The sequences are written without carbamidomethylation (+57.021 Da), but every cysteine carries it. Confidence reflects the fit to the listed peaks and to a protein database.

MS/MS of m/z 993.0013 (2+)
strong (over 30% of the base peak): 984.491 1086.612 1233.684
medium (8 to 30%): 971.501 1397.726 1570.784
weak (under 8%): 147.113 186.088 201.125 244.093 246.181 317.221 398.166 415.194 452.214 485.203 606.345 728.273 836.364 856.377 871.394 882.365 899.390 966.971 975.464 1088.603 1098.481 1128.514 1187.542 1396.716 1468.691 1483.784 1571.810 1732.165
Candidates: {"(+43.01)-KNESSYFPGNVLTSTAVK": "90%"}
Error: -1.1 ppm; Observed mass: 1983.988 Da
What each peak is:
147.113	y1
246.181	y2
317.221	y3
606.345	y6
1086.612	y11
1233.684	y12
1483.784	y14
415.194	b3
899.390	b7
398.166	b3-NH3
485.203	b4-NH3
882.365	b7-NH3
871.394	a7
984.491	precursor-NH3^2+
244.093	int NE

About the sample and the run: Organism of origin: Homo sapiens. Sample conditions: strain: U2OS; treatment: hydroxyurea; time: 24 h; extract: His10-SUMO-2 conjugate purification (denaturing). The protease used was trypsin. For these spectra the fragmentation method was HCD.